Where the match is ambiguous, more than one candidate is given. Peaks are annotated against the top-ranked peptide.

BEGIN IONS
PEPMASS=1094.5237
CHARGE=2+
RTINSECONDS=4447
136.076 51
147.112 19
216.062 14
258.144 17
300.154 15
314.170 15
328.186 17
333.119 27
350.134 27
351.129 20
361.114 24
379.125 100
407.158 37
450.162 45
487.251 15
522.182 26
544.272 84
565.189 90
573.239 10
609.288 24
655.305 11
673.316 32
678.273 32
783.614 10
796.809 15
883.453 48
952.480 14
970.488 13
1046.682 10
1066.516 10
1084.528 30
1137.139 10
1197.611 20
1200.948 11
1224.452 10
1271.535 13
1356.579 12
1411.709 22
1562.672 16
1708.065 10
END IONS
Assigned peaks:
immonium Y: 136.076
y1+: 147.112
b2+: 216.062
y2-NH3+: 258.144
internal ADI: 300.154
internal VDV: 314.170
internal DIV: 328.186
internal YAD: 350.134
a3+: 351.129
b3-H2O+: 361.114
b3+: 379.125
internal GYAD: 407.158
b4+: 450.162
y4+: 487.251
y5+: 544.272
b5+: 565.189
internal PLEGPD: 609.288
y6-H2O+: 655.305
y6+: 673.316
b6+: 678.273
y8+: 883.453
y9-H2O+: 952.480
y9+: 970.488
y10-H2O+: 1066.516
y10+: 1084.528
y11+: 1197.611
y13+: 1411.709
First choice: (+43.01)-DGYADIVDVLNSPLEGPDQK
Reliability: 0.99
Lower-ranked matches: none found
Mods: carbamylation on the N-terminus; Precursor mass error: -0.1 ppm; Explained intensity: 83%; Residues whose order the peaks leave open: D1-G2, D8-V9, P13-L14, P17-Q19

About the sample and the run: Sample source (organism): Homo sapiens. Sample conditions: clinical group: histologically normal; time: adult; material: CD4+ T cells; extract: basic reversed-phase peptide fractionation; method: basic reversed-phase fractionation, LTQ Orbitrap Elite; fraction: 05. Enzyme used for proteolysis: trypsin. Fragmented using HCD.